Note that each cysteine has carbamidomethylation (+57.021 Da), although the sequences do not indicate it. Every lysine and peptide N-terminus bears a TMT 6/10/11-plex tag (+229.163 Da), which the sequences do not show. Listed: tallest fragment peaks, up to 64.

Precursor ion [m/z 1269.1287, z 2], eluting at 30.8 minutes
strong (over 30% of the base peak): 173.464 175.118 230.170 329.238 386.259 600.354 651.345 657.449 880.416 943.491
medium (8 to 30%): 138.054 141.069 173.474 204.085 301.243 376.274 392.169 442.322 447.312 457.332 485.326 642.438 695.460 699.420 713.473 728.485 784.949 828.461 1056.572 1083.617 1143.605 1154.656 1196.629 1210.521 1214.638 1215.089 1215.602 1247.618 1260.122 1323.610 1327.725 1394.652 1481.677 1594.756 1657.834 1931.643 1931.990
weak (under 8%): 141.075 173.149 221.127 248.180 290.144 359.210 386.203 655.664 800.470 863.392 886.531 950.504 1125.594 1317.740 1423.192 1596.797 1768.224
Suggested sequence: VGVDVEDISAINTDNDTFLDR
Confidence: confident
Competing matches: none close
Molecular formula: C105[13C]4H174N27[15N]O41
Monoisotopic mass: 2536.2496 Da
Error: -2.7 ppm
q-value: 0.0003
Protein: Fatty acid synthase subunit alpha (CTHT_0037740, G0S866)
Residues: 1745-1765
Precursor neutral mass: 2536.243 Da
Order not fixed by the main ion series: N12-D14, N15-D16, T17-L19
Fragment annotation: 175.12 is y(1); 230.17 is cleaved tag; 290.14 is y(2); 301.24 is a(1); 329.24 is b(1); 386.20 is y(3)-NH3; 386.26 is b(2); 457.33 is a(3); 485.33 is b(3); 600.35 is b(4); 651.35 is y(5); 699.42 is b(5); 800.47 is a(6); 828.46 is b(6); 863.39 is y(7)-NH3; 880.42 is y(7); 943.49 is b(7); 1056.57 is b(8); 1125.59 is b(9)-H2O; 1143.61 is b(9); 1196.63 is b(10)-H2O; 1210.52 is y(10); 1214.64 is b(10); 1260.12 is precursor-H2O(2+); 1323.61 is y(11); 1327.73 is b(11); 1394.65 is y(12); 1481.68 is y(13); 1594.76 is y(14); 1657.83 is b(14)

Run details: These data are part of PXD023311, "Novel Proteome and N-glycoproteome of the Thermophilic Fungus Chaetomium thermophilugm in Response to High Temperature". In terms of species, the sample is from Thermochaetoides thermophila. Recorded for this sample: strain: CGMCC 3.17990; material: mycelium; medium: CCM medium; time: 3 days growth; temperature: 30, 50 and 55 °C mixed in one TMT set; fraction: 4. Protease for the digest: trypsin. The instrument in this experiment was Q Exactive Plus; ions were fragmented by HCD.